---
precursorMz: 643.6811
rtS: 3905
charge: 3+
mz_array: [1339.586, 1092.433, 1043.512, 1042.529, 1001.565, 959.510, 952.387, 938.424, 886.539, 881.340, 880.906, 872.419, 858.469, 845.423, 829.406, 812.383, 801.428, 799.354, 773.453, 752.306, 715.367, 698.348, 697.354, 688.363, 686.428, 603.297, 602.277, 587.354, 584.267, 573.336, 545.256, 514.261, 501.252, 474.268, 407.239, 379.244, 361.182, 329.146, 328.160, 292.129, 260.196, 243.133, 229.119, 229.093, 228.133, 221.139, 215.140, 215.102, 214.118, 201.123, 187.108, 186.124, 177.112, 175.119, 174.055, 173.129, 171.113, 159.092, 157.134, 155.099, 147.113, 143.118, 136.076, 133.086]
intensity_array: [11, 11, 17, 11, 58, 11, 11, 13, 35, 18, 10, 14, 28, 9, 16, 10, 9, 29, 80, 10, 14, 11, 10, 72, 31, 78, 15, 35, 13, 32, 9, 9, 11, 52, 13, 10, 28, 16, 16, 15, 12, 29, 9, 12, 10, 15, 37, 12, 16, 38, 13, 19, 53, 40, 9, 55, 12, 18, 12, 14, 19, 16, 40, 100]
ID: LESSQGINVN[Deamidated]LSVNNVLK (confident)
Mods: deamidation on N10
Molecular formula: C82H141N23O30
Monoisotopic mass: 1928.0215 Da
Mass error: -0.0 ppm
Bond coverage: 12 of 17
Measured neutral mass: 1928.021 Da
Interpreted peaks: y1 (147.113), a2 (215.140), b2 (243.133), y2 (260.196), internal-VNN (328.160), internal-NVN[Deamidated] (329.146), b5 (545.256), b6-H2O (584.267), y5 (587.354), b6 (602.277), y6 (686.428), b7-H2O (697.354), b7-NH3 (698.348), b7 (715.367), y7 (773.453), b8-NH3 (812.383), b8 (829.406), y8 (886.539), y9 (1001.565), b10 (1043.512)

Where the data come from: The sample originates from Cricetulus griseus. The sample: strain: CHO cells; material: cells; extract: cell surface capture N-glycopeptides (biotin hydrazide, streptavidin, PNGaseF release). Digestion was done with trypsin. Spectrometer: Q Exactive HF-X.